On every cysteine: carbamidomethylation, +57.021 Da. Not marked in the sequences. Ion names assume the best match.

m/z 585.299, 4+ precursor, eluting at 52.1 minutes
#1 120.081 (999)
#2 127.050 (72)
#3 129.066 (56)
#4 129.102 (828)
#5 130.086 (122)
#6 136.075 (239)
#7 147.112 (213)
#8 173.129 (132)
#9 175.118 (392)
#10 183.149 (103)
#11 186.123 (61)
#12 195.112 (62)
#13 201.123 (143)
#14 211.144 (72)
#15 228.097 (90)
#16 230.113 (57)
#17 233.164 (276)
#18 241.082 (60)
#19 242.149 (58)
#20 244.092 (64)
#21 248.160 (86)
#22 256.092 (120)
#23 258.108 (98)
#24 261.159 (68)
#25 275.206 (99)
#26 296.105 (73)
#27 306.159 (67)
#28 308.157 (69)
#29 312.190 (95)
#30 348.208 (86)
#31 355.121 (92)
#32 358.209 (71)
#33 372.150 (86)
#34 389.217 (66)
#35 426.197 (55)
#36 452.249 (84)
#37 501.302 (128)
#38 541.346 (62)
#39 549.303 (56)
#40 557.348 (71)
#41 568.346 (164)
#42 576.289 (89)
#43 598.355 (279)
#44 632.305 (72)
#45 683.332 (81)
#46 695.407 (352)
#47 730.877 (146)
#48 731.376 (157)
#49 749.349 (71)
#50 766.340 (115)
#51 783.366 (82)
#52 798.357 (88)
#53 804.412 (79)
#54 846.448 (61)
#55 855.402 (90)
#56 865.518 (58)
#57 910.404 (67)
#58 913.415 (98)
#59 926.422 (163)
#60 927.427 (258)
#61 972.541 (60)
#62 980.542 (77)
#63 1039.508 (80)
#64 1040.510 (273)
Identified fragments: 147.112 [y1], 275.206 [y2], 501.302 [y4], 598.355 [y5], 695.407 [y6], 348.208 [y6^2], 865.518 [y8], 980.542 [y9], 730.877 [y14^2], 804.412 [y15^2], 1039.508 [y19^2], 261.159 [b2], 389.217 [b3], 632.305 [b5], 731.376 [b6], 129.102 [y1-H2O], 130.086 [y1-NH3], 242.149 [y4-H2O^2], 233.164 [a2], 230.113 [internal SAA], 372.150 [internal QEN], 452.249 [internal PPEK], 549.303 [internal PPPEK], 120.081 [immonium F]
Peptide matches:
#1 FIQENVFSAANHN[Deamidated]GLPPPEKK (prob. 95%)
Formula: C106H160N28O32; Monoisotopic mass: 2337.1753 Da; Share of listed intensity explained: 51%; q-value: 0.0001; From protein: Uridine 5'-monophosphate synthase (Umps, P13439); Position in protein: 200-220; Organism: Mus musculus; Precursor neutral mass: 2337.167 Da

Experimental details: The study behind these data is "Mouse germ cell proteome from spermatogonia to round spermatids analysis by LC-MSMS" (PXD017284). The sample was taken from Mus musculus. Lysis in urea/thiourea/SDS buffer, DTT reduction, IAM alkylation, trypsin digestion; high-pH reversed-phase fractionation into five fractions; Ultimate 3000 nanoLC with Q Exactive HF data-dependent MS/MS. Recorded for this sample: material: male germ cells; fraction: fraction 3. Protease: trypsin. Which instrument and fragmentation? Q Exactive HF and HCD.